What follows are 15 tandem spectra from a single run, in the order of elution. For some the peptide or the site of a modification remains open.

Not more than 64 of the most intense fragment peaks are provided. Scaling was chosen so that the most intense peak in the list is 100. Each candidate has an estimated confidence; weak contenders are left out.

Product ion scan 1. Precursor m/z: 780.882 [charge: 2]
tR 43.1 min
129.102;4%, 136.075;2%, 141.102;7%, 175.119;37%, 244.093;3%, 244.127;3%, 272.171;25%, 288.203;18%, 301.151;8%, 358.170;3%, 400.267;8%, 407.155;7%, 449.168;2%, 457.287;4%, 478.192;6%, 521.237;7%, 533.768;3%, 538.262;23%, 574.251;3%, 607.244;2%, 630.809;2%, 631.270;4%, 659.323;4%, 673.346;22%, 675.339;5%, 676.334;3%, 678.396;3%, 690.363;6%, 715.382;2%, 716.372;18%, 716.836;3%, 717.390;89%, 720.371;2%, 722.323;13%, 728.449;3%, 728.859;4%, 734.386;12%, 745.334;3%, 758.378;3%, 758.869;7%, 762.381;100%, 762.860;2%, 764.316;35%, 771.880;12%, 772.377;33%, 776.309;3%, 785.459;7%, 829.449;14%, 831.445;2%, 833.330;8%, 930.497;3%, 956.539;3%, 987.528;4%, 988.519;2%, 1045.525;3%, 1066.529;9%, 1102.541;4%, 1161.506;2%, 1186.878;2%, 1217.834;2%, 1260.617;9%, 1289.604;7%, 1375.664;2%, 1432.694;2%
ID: KD[Carbamidomethyl]SQDSDNTIKPR (70%)
Fragment matches:
y1	175.119
y2	272.171
b2	301.151
y3	400.267
y11(2+)	630.809
b5	631.270
y12(2+)	716.836
y6	728.449
prec-H2O(2+)	771.880
prec-NH3(2+)	772.377
b7	833.330
y8	930.497
y9	1045.525
b10	1161.506
y11	1260.617
b11	1289.604

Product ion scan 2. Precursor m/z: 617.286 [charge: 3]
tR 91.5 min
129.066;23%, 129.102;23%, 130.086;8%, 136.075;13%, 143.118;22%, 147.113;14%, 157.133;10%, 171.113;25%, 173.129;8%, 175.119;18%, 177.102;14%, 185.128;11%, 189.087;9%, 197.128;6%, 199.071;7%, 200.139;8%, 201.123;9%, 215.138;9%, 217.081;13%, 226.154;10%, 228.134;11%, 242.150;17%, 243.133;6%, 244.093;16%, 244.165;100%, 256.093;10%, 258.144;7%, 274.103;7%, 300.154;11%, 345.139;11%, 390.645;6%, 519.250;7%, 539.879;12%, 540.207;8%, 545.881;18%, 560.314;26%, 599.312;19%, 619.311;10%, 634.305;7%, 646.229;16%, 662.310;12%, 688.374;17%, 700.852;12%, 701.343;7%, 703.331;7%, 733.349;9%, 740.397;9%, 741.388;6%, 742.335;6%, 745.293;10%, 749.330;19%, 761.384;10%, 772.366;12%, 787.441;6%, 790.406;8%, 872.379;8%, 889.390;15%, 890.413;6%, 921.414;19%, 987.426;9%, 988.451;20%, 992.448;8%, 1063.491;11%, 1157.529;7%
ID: LAWQ[Deamidated]GDGQGETEQTATR picked at isotope +1 (15%); LAWQGDGQ[Deamidated]GETEQTATR picked at isotope +1 (15%); LAWQGDGQGETEQTATR picked at isotope +2 (10%)
A deamidated peptide is hard to tell from a heavier isotope of the unmodified one.
Fragment matches (first sequence):
a2	157.133
y1	175.119
b2	185.128
y9	992.448

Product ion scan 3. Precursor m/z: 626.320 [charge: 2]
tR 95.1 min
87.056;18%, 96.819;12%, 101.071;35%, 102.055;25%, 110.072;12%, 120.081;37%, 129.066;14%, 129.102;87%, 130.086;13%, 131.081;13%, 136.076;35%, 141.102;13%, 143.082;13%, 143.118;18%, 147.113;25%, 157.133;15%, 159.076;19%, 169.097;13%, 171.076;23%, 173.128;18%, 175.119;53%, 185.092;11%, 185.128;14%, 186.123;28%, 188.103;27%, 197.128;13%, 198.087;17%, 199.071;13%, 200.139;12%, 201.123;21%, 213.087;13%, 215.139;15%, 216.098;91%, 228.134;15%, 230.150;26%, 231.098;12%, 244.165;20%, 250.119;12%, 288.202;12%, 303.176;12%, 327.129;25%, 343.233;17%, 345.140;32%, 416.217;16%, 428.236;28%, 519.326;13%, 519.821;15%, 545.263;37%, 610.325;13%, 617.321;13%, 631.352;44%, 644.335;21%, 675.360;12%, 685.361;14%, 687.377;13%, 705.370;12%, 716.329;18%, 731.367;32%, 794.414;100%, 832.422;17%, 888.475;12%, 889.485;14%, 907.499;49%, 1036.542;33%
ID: NTEIYSQLQR (99%)
Fragment matches:
a1	87.056
immonium Q	101.071
immonium E	102.055
immonium Y	136.076
y1	175.119
a2	188.103
b2-H2O	198.087
b2-NH3	199.071
b2	216.098
y2	303.176
b3-H2O	327.129
b3	345.140
y5	631.352
y6	794.414
y7-H2O	889.485
y7	907.499
y8	1036.542

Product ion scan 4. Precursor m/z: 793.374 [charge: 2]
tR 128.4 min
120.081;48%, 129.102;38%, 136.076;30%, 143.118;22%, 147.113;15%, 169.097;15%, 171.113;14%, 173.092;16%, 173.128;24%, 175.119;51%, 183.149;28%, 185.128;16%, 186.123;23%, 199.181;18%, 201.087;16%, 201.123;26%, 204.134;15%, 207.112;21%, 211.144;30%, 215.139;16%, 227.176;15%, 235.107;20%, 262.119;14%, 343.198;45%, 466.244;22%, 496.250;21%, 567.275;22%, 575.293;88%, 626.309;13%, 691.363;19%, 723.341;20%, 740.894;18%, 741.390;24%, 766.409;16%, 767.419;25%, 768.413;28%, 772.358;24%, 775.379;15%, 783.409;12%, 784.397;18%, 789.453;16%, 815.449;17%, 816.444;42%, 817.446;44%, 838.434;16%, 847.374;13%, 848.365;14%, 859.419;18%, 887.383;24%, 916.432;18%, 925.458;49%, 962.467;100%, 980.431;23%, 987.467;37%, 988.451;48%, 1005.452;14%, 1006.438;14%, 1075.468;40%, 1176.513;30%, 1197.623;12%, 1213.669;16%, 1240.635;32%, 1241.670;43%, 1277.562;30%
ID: SFFNQPAAAEANYR (40%)
Fragment matches:
immonium F	120.081
immonium Y	136.076
y1	175.119
a2	207.112
b2	235.107
y6	723.341
b9-H2O	916.432
y9	962.467

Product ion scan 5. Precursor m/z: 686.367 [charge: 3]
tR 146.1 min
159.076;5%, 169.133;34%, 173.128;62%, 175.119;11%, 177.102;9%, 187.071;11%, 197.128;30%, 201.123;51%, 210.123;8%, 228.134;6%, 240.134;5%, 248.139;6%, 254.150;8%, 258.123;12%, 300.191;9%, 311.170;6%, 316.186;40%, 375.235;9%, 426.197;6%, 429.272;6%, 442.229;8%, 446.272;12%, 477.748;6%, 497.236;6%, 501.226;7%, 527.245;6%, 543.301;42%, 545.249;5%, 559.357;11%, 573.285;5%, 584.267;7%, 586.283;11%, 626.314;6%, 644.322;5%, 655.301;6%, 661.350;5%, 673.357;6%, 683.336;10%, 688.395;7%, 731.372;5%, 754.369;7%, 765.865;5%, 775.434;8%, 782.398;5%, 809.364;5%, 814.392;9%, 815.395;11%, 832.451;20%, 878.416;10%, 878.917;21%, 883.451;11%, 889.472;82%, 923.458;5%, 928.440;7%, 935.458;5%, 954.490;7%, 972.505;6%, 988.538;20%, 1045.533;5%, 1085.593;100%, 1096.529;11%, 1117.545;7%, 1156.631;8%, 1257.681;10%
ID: TVVSADAK[Formyl]TAPVGGSELASLR (90%)
Fragment matches:
internal SA	159.076
internal PV-CO	169.133
a2	173.128
y1	175.119
internal AD	187.071
internal PV	197.128
b2	201.123
internal AK[Formyl]	228.134
internal PVG	254.150
b3	300.191
internal PVGG	311.170
y3	375.235
b9-H2O(2+)	442.229
y4	446.272
b10-H2O(2+)	477.748
internal PVGGSE	527.245
y11(2+)	543.301
y5	559.357
b6	573.285
b7-H2O	626.314
b7	644.322
y6	688.395
y7	775.434
b8-H2O	782.398
y8	832.451
b9-H2O	883.451
y9	889.472
b10-H2O	954.490
b10	972.505
y10	988.538
y11	1085.593
y12	1156.631
y13	1257.681

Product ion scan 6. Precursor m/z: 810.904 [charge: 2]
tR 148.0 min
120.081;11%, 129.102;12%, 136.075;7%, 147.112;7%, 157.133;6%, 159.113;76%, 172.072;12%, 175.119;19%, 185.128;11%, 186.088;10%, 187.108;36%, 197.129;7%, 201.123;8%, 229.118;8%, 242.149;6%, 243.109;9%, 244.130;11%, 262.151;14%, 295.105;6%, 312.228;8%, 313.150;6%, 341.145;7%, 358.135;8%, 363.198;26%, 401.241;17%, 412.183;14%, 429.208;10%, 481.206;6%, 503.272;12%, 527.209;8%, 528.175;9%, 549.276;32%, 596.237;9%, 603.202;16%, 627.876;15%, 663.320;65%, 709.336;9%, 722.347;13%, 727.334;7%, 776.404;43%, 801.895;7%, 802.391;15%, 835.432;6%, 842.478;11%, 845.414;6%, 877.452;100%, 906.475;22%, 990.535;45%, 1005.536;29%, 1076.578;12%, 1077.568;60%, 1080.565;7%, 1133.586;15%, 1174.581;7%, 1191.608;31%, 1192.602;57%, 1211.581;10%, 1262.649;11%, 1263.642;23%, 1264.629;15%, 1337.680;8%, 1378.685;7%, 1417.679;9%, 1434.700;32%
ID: SVGNAN[Deamidated]SLTINWTSR (80%); SVGN[Deamidated]ANSLTINWTSR (20%)
The site of the modification is ambiguous.
Fragment matches (first sequence):
a2	159.113
internal GN	172.072
y1	175.119
internal NA	186.088
b2	187.108
internal SL	201.123
internal GNA	243.109
b3	244.130
y2	262.151
b4-NH3	341.145
internal GNAN[Deamidated]	358.135
y3	363.198
b5-NH3	412.183
b5	429.208
b6-NH3	527.209
y4	549.276
y5	663.320
y13-NH3(2+)	709.336
y6	776.404
prec-H2O(2+)	801.895
prec-NH3(2+)	802.391
y7	877.452
y8	990.535
y9	1077.568
y10-H2O	1174.581
y10	1192.602
y11	1263.642
y13-NH3	1417.679
y13	1434.700

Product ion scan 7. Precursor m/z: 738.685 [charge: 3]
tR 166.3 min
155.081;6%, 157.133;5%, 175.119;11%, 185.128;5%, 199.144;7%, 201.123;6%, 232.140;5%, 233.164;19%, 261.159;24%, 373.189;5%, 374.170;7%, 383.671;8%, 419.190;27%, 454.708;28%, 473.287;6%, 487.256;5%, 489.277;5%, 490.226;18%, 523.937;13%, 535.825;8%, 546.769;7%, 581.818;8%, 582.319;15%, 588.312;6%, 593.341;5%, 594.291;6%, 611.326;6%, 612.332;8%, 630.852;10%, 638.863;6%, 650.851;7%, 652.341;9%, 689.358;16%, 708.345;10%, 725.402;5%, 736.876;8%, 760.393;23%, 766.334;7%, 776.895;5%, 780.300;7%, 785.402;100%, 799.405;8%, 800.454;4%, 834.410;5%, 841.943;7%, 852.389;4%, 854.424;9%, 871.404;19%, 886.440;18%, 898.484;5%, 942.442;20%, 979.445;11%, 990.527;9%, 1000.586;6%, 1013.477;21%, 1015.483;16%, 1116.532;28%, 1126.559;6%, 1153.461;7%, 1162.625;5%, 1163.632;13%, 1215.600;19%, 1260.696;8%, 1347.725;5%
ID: IAM[Oxidation]DLYEASTDNLATDLGQR picked at isotope +1 (90%)
Fragment matches:
a2	157.133
y1	175.119
b2	185.128
y4	473.287
y5	588.312
y6	689.358
y7	760.393
b7	852.389

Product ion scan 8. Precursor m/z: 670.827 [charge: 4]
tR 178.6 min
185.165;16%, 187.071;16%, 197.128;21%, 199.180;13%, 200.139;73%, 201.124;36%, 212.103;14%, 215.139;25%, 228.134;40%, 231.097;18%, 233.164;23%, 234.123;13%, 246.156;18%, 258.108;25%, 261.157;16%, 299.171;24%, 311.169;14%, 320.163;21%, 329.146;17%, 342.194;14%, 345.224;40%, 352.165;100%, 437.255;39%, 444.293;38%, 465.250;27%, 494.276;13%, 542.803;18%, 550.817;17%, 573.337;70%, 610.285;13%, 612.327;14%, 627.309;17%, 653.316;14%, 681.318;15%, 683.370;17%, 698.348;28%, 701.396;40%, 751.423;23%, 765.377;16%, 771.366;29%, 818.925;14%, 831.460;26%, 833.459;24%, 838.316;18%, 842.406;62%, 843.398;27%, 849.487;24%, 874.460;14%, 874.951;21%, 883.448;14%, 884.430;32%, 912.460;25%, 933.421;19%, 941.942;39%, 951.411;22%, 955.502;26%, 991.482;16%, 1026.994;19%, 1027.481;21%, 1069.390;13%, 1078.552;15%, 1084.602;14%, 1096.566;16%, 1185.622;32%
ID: NIAADAAAVDGVESHDVDDLQEVVAR picked at isotope +1 (99%)
Fragment matches:
a2	200.139
b2	228.134
y2	246.156
internal AAD	258.108
b3	299.171
internal AADA	329.146
y6-H2O(2+)	342.194
y3	345.224
y4	444.293
y5	573.337
b7-NH3	610.285
b7	627.309
b8-NH3	681.318
b8	698.348
y6	701.396
y16(2+)	884.430
b19(2+)	933.421
y17(2+)	941.942
y18(2+)	991.482
y19(2+)	1026.994

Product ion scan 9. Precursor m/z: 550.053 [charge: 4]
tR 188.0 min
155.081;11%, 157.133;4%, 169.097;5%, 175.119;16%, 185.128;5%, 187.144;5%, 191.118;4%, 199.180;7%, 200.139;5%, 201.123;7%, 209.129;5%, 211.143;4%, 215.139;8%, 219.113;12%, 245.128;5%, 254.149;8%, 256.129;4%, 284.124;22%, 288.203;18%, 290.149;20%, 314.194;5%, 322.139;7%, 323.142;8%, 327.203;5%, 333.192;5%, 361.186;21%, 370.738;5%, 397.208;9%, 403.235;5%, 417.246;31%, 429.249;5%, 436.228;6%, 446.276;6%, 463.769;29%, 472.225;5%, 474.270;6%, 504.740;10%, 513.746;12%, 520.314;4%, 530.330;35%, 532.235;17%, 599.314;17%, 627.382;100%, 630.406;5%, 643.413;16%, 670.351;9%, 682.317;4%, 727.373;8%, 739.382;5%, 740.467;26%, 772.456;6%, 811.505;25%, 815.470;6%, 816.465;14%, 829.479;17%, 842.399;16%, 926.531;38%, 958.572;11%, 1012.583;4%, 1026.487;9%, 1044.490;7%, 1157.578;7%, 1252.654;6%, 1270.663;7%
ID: VRVEDAGDTTLLPGELIELR picked at isotope +1 (99%)
Fragment matches:
internal PG	155.081
y1	175.119
internal TL-CO	187.144
y3(2+)	209.129
internal LP	211.143
internal TL	215.139
internal PGE	284.124
y2	288.203
internal LPGE	397.208
y3	417.246
y8(2+)	463.769
b9(2+)	472.225
b10-H2O(2+)	513.746
y9(2+)	520.314
y4	530.330
b5	599.314
y11(2+)	627.382
y5	643.413
b6	670.351
b7	727.373
y6	772.456
y7	829.479
b8	842.399
y8	926.531
b10-H2O	1026.487
b10	1044.490
b11	1157.578
b12-H2O	1252.654
b12	1270.663

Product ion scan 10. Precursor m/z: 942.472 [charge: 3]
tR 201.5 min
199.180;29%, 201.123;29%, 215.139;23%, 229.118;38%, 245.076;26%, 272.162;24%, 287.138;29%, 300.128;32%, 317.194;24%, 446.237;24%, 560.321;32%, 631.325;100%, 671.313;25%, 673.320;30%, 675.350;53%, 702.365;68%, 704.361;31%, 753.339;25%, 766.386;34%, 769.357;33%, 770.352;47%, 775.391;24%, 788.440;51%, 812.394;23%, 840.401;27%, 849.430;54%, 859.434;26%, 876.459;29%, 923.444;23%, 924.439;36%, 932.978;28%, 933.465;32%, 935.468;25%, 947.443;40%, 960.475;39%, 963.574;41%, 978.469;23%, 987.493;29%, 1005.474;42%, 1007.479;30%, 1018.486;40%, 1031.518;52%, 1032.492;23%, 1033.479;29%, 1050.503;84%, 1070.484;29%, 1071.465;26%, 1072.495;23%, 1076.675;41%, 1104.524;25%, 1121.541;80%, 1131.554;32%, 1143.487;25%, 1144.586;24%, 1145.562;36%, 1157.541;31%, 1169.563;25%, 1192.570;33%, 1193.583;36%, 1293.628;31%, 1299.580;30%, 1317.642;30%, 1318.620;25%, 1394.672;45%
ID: LYKNDGVNNADLITTAASNFAPDMIR picked at isotope +1 (90%)
Fragment matches:
internal NNA	300.128
y5	631.325
b6-H2O	673.320
y6	702.365
b14(2+)	766.386
y7	849.430
y16-H2O(2+)	859.434
b9	1018.486
y9-H2O	1032.492
y9-NH3	1033.479
y9	1050.503
b10-NH3	1072.495
y10-NH3	1104.524
y10	1121.541
y11	1192.570
y11 isotope	1193.583
y12	1293.628
b12	1317.642
y13	1394.672

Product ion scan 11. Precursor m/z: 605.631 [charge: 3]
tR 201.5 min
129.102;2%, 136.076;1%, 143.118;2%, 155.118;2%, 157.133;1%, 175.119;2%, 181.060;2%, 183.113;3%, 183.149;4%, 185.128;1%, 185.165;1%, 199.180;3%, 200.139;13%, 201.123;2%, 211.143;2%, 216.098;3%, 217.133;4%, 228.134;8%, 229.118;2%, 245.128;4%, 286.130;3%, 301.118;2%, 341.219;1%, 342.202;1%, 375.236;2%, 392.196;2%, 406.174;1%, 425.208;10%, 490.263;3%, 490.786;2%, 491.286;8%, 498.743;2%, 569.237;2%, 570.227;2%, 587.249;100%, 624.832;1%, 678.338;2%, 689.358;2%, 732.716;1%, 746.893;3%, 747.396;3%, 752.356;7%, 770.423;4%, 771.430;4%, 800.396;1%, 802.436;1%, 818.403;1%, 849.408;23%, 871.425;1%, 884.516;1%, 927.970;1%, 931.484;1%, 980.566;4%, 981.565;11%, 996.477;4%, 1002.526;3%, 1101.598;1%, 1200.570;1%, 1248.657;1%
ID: GAVLASDGFFPFDDTVR picked at isotope +1 (99%)
Fragment matches:
y1	175.119
a3	200.139
b3	228.134
b4	341.219
y3	375.236
internal FFP	392.196
y7(2+)	425.208
y4	490.263
y8(2+)	498.743
y6	752.356
b9-H2O	800.396
b9	818.403
y7	849.408
y8	996.477
y10	1200.570

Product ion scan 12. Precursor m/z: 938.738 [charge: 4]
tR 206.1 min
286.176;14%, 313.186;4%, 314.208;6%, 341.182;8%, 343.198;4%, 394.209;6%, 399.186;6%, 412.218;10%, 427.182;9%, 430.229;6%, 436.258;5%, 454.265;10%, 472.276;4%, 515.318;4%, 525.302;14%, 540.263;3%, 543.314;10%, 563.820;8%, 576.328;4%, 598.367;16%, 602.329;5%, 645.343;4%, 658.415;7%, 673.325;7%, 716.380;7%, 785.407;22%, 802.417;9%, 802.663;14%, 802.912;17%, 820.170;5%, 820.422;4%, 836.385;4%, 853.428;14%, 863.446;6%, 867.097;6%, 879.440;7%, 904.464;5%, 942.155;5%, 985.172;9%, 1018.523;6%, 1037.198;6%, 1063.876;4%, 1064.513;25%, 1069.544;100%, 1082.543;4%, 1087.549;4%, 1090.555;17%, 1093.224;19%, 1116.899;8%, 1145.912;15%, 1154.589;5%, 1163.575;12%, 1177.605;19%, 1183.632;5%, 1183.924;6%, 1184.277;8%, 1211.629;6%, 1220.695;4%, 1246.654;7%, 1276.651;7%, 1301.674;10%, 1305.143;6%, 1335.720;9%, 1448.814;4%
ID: SLLSAAPGVELIEDPATNRFPMPTDVTGRDPVAVGR picked at isotope +3 (90%)
Fragment matches:
b3	314.208
y10(3+)	343.198
b5-H2O	454.265
b5	472.276
a6	515.318
b6-H2O	525.302
b6	543.314
y11(2+)	563.820
y6	598.367
y22(3+)	785.407
y25(3+)	904.464
y26(3+)	942.155
y27(3+)	985.172
y29(3+)	1037.198
y30(3+)	1069.544
y31(3+)	1093.224
y32(3+)	1116.899
y33(3+)	1145.912
y22(2+)	1177.605

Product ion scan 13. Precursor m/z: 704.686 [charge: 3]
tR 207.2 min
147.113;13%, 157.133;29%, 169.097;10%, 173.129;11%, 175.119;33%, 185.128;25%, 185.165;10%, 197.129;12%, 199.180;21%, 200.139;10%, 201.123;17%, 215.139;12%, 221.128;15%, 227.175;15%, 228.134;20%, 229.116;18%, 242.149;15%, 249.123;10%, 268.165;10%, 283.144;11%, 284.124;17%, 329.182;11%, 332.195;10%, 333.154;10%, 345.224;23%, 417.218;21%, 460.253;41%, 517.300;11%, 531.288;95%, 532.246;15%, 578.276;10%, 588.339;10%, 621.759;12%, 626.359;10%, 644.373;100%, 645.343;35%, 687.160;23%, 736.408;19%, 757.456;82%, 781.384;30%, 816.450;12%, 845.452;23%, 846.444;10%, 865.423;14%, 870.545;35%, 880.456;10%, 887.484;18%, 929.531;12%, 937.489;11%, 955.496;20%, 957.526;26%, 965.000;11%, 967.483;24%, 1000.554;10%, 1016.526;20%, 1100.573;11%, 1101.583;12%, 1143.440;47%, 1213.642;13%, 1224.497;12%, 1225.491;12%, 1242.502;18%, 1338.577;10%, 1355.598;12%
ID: LNTEGDDS[Formyl]PADVLILADVAR (75%)
Fragment matches:
internal LA-CO	157.133
internal PA	169.097
y1	175.119
internal LA	185.128
internal LI-CO	199.180
a2	200.139
internal LI	227.175
b2	228.134
internal S[Formyl]PA	284.124
b3	329.182
y3	345.224
y4	460.253
y5	531.288
y6-H2O	626.359
y6	644.373
y7	757.456
y8	870.545
b11	1143.440
b12-H2O	1224.497
b12-NH3	1225.491
b12	1242.502
b13-NH3	1338.577
b13	1355.598

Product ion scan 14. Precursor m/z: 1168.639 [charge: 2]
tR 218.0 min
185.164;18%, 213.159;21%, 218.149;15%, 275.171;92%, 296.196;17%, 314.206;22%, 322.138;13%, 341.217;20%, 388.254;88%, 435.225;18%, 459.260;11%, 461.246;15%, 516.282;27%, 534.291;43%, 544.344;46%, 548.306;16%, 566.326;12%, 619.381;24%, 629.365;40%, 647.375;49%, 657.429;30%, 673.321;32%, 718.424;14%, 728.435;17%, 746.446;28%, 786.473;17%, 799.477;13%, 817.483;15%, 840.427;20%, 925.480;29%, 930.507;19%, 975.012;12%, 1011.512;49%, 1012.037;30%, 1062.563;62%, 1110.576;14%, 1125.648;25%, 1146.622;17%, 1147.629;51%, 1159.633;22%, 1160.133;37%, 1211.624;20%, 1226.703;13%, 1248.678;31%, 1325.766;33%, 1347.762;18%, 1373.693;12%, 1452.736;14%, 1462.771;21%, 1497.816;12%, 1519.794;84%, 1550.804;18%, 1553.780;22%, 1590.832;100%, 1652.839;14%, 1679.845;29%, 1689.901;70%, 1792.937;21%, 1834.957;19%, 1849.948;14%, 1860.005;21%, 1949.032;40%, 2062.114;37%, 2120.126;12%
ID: LVTYGIVAGDVTPIEEIGVIGAK with a sodium ion in place of a proton (+21.982 Da); the site is not settled (90%)
Fragment matches:
a2	185.164
b2	213.159
y2	218.149
y3	275.171
b3-H2O	296.196
b3	314.206
internal TYG	322.138
internal GIVA	341.217
y4	388.254
internal TYGI	435.225
b4-H2O	459.260
b5-H2O	516.282
b5	534.291
y6	544.344
a6	619.381
b6-H2O	629.365
b6	647.375
y7	657.429
b7-H2O	728.435
b7	746.446
y8	786.473
b8-H2O	799.477
b8	817.483
y19(2+)	930.507
b10	1011.512
y20(2+)	1012.037
y21(2+)	1062.563
b11	1110.576
y11	1125.648
prec-H2O(2+)	1159.633
prec-NH3(2+)	1160.133
b12	1211.624
y12	1226.703
y13	1325.766
y14	1462.771
y15	1519.794
b15	1550.804
y16	1590.832
b16	1679.845
y17	1689.901
b17	1792.937
b18	1849.948
y19	1860.005
b19	1949.032
b20	2062.114

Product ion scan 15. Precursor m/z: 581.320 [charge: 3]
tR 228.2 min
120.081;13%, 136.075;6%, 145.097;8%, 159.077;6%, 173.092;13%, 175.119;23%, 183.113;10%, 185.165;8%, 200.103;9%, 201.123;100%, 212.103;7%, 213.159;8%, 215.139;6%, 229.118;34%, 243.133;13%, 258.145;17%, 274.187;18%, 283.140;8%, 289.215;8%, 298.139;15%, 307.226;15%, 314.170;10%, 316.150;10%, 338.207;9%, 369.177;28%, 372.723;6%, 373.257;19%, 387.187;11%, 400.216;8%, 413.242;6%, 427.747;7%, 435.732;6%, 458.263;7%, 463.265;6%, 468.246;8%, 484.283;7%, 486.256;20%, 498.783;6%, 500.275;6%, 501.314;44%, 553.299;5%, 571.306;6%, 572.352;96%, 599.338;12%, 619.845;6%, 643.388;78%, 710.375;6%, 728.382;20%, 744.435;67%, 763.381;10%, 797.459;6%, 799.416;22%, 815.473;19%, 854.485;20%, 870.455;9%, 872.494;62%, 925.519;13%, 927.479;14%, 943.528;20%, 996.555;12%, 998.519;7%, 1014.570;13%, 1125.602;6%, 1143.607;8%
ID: N[Deamidated]LSAVLEAAGATAAQVVR (99%)
Fragment matches:
internal AT-CO	145.097
internal SA	159.077
internal AT	173.092
y1	175.119
internal VL-CO	185.165
internal AQ	200.103
a2	201.123
internal VL	213.159
internal LE-CO	215.139
b2	229.118
internal LE	243.133
internal SAV	258.145
y2	274.187
b3-H2O	298.139
internal LEA	314.170
b3	316.150
b4-H2O	369.177
y7(2+)	372.723
y3	373.257
b4	387.187
internal AVLE	413.242
y9-H2O(2+)	427.747
a5	458.263
y10-H2O(2+)	463.265
b5-H2O	468.246
y4-NH3	484.283
b5	486.256
y11-H2O(2+)	498.783
y4	501.314
y5	572.352
b6	599.338
y13-H2O(2+)	619.845
y6	643.388
b7-H2O	710.375
b7	728.382
y7	744.435
y8-H2O	797.459
b8	799.416
y8	815.473
y9-H2O	854.485
b9	870.455
y9	872.494
y10-H2O	925.519
b10	927.479
y10	943.528
y11-H2O	996.555
b11	998.519
y11	1014.570
y12-H2O	1125.602
y12	1143.607

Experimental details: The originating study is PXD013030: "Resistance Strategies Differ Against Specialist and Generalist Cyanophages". Experimental condition: organism: Synechococcus; treatment: cyanophage infection. Protein digestion was performed with trypsin. Data were collected with HCD fragmentation on Q Exactive.